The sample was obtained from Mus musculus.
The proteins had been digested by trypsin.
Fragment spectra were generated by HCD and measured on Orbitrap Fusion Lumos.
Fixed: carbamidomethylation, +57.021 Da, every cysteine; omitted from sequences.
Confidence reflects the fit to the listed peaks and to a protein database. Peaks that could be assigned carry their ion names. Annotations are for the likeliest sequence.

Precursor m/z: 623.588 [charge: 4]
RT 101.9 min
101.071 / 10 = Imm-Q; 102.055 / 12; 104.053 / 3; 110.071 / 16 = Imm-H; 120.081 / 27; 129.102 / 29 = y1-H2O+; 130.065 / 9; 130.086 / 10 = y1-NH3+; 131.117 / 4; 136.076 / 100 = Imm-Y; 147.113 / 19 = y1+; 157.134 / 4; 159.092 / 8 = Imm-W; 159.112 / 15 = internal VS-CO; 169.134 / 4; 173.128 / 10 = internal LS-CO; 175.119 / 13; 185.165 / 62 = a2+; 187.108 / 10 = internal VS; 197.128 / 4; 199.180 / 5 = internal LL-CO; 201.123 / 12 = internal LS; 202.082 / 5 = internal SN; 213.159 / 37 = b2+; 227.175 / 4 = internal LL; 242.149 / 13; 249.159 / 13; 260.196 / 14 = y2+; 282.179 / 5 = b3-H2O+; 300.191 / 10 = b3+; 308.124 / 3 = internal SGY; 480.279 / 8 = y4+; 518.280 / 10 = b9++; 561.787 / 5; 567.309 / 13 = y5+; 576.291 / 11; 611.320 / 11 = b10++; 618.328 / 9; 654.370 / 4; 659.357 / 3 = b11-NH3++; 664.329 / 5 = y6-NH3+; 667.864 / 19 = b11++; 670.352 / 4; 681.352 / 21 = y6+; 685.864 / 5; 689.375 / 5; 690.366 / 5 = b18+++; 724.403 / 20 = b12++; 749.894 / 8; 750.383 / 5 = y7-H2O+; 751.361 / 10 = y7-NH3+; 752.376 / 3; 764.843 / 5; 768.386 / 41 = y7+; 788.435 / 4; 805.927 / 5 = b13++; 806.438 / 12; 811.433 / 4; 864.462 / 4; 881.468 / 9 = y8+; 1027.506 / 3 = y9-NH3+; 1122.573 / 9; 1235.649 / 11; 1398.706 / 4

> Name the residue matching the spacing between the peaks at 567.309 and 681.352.
The match is asparagine (N): gap 114.043, residue mass 114.043.

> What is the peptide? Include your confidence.
IVSVDKQHQWLLYLSNSGYLK
Certainty: very strong

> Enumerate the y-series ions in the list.
y1, y2, y4, y5, y6, y7 and y8.

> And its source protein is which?
MKIAA0225 protein (Nup205, Q6ZQG1), residues 1562 to 1582.